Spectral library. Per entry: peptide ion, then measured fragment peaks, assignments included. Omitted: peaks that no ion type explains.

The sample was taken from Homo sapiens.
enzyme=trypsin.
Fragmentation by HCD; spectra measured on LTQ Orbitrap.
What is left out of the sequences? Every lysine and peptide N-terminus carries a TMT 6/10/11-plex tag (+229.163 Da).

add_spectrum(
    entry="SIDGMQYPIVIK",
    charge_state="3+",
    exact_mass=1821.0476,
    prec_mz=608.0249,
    msms=[(136.076,100,"immonium Y"),(183.150,47,"int. PI-CO"),(211.145,27,"int. PI"),(230.171,39,"tag ion"),(233.130,2,"int. YP-CO"),(260.107,2,"int. MQ"),(261.124,3,"int. YP"),(289.208,2,"a1"),(310.213,10,"int. PIV"),(317.203,9,"b1"),(376.277,60,"y1"),(402.292,4,"a2"),(430.287,11,"b2"),(489.361,60,"y2"),(517.320,3,"a3"),(545.314,32,"b3"),(588.429,60,"y3"),(602.336,69,"b4"),(701.513,14,"y4"),(705.381,23,"a5"),(733.376,39,"b5"),(798.566,26,"y5"),(833.440,15,"a6"),(861.435,48,"b6"),(996.503,5,"a7"),(1024.499,9,"b7")]
)
Probability: 99%

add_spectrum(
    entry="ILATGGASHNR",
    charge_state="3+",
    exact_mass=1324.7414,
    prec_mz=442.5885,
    msms=[(110.071,56,"immonium H"),(112.087,9,"immonium R-NH3"),(141.066,6,"int. TG-H2O"),(158.093,6,"y1-NH3"),(159.076,7,"int. TG"),(175.119,32,"y1"),(213.614,21,"y3++"),(225.098,13,"int. SH"),(230.171,100,"tag ion"),(252.110,5,"int. HN"),(257.131,15,"y4++"),(272.136,10,"y2-NH3"),(289.163,18,"y2"),(292.649,6,"y5++"),(315.260,20,"a1"),(321.159,8,"y6++"),(343.255,65,"b1"),(409.194,7,"y3-NH3"),(426.222,18,"y3"),(428.344,7,"a2"),(456.339,84,"b2"),(496.228,7,"y4-NH3"),(499.383,4,"a3"),(513.253,31,"y4"),(527.376,44,"b3"),(584.290,11,"y5"),(610.413,5,"b4-H2O"),(641.310,15,"y6"),(681.307,5,"y7-NH3"),(685.446,6,"b5"),(698.334,28,"y7"),(742.466,14,"b6"),(799.382,5,"y8")]
)
Probability: 99%

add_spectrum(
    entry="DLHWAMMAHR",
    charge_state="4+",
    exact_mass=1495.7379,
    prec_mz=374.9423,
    msms=[(110.071,100,"immonium H"),(112.087,3,"immonium R-NH3"),(156.593,8,"y2++"),(157.108,2,"y1-H2O"),(158.092,6,"y1-NH3"),(159.092,95,"immonium W"),(175.090,4,"int. AM-CO"),(175.119,42,"y1"),(181.109,3,"int. AH-CO"),(192.111,2,"y3++"),(203.085,2,"int. AM"),(209.104,10,"int. AH"),(230.129,4,"int. WA-CO"),(230.171,8,"tag ion"),(251.150,3,"int. LH"),(258.124,4,"int. WA"),(294.168,2,"y2-H2O"),(295.152,7,"y2-NH3"),(298.174,14,"b3++"),(312.178,18,"y2"),(324.146,2,"int. HW"),(340.144,2,"int. MAH"),(345.198,48,"b1"),(366.189,4,"y3-NH3"),(383.216,23,"y3"),(391.214,19,"b4++"),(426.732,24,"b5++"),(430.287,12,"a2"),(458.282,27,"b2"),(514.257,13,"y4"),(567.346,8,"a3"),(595.341,47,"b3"),(645.297,6,"y5"),(716.334,7,"y6")]
)
Probability: 99%